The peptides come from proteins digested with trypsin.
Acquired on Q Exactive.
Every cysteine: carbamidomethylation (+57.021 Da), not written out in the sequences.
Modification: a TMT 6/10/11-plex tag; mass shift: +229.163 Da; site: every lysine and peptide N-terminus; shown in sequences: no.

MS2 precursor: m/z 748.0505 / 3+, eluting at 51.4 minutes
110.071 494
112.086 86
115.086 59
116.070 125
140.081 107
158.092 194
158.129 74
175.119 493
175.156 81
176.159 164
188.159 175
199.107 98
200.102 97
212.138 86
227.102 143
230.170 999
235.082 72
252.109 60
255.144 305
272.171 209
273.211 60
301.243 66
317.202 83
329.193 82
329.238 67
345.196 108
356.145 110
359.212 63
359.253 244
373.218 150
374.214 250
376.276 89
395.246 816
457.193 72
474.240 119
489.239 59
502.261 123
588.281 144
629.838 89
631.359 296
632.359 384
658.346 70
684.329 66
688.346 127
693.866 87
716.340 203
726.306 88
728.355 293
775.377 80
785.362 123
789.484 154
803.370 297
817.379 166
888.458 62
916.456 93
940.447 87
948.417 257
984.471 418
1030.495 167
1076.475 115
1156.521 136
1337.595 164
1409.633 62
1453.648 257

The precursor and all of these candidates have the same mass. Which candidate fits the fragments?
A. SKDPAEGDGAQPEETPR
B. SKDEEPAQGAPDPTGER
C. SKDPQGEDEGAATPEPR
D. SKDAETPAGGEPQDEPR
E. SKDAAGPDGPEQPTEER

Chosen: A (SKDPAEGDGAQPEETPR). Matched fragment ions of the b and y series: 14 for A, 5 for B, 7 for C, 6 for D and 5 for E.

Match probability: 99%
What each peak is: immonium R-NH3 112.086, y1-NH3+ 158.092, y1+ 175.119, intact tag 230.170, y2-NH3+ 255.144, y2+ 272.171, b1+ 317.202, internal PEE 356.145, y3+ 373.218, b3++ 395.246, internal PEET 457.193, y4+ 502.261, b8++ 629.838, b9++ 658.346, b10++ 693.866, y6+ 728.355, b3+ 789.484, y9+ 984.471, y11+ 1156.521, y14+ 1453.648